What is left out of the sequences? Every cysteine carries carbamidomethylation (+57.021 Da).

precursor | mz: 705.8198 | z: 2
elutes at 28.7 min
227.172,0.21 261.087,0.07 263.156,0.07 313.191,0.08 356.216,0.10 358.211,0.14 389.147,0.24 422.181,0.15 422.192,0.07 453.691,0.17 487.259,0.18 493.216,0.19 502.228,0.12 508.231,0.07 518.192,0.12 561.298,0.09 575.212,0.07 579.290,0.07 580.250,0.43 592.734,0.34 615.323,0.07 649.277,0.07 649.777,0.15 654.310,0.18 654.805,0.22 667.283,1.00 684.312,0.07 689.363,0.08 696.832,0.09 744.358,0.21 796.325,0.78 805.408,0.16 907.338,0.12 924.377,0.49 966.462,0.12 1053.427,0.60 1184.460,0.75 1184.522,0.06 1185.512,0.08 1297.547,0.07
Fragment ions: {"422.181": "y3 +CSR", "493.216": "y4 +A", "580.250": "y5 +S", "667.283": "y6 +S", "796.325": "y7 +E", "924.377": "y8 +Q", "1053.427": "y9 +E", "1184.460": "y10 +M", "592.734": "y10++", "1297.547": "y11 +L", "649.277": "y11++", "227.172": "b2 +LL", "358.211": "b3 +M", "487.259": "b4 +E", "615.323": "b5 +Q", "744.358": "b6 +E", "453.691": "y8-H2O++", "389.147": "int. MEQ", "502.228": "int. LMEQ", "518.192": "int. MEQE"}
Suggested sequence: LLMEQESSACSR 99%
Chemical formula: C55H95N17O22S2 | Precursor mass error: -2.0 ppm | Matched intensity: 76% | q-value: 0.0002 | Protein match: Peroxisomal membrane protein 11B (PEX11B, O96011) | Protein positions: 144-155 | Precursor neutral mass: 1409.625 Da | Order not fixed by the main ion series: C10-R12

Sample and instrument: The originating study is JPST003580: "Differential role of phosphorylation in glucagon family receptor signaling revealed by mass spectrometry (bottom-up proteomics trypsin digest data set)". Derived from Homo sapiens. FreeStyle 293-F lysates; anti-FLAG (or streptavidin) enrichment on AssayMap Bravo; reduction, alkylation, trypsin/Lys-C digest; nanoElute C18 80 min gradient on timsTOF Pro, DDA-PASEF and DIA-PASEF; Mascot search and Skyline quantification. Sample details: strain: FreeStyle 293-F; material: cells; treatment: biotinylated GCGR agonist; dose: 1 µM; time: 10 min. Digestion enzyme: trypsin.